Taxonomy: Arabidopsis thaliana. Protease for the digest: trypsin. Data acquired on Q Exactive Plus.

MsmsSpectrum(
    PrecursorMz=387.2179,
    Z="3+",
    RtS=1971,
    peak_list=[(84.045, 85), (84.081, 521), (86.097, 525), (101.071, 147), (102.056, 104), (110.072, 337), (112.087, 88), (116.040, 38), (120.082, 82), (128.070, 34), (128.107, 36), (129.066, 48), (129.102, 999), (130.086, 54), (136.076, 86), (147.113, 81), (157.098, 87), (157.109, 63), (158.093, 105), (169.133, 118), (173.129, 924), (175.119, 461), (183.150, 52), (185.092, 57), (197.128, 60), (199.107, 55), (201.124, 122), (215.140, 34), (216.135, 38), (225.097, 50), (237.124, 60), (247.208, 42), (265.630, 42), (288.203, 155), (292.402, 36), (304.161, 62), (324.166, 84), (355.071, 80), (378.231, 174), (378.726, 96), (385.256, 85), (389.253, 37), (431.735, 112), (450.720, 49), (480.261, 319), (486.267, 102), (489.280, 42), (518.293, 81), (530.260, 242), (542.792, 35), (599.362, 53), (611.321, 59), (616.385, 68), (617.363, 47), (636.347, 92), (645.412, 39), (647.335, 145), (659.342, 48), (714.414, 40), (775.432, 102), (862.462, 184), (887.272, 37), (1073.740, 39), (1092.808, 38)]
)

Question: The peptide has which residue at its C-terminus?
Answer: R, that is, arginine.

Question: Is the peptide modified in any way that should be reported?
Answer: The answer is no.

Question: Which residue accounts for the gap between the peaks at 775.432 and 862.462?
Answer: The two peaks differ by 87.030; this matches serine (S), residue mass 87.032.

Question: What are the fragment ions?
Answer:
ion	m/z
a2	173.129
L/I immonium	86.097
K-NH3 immonium	84.081
y1	175.119
y8++	480.261
y7	862.462
y2	288.203
y5	647.335
b2	201.124
y7++	431.735
y1-NH3	158.093
E immonium	102.056
y6	775.432
R-NH3 immonium	112.087
E-H2O immonium	84.045
y4	518.293
y1-H2O	157.109
y3	389.253

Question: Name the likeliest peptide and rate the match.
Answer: {"TVPSKEETLR": "90%"}

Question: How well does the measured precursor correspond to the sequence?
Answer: theoretical_mz=387.2154; error=+6.4 ppm.

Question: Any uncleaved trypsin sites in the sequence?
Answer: The sequence shows 1: after K5.

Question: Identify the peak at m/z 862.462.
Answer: m/z 862.462 is identified as y7, representing the last 7 residues (SKEETLR), charge 1+.

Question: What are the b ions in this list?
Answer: b2.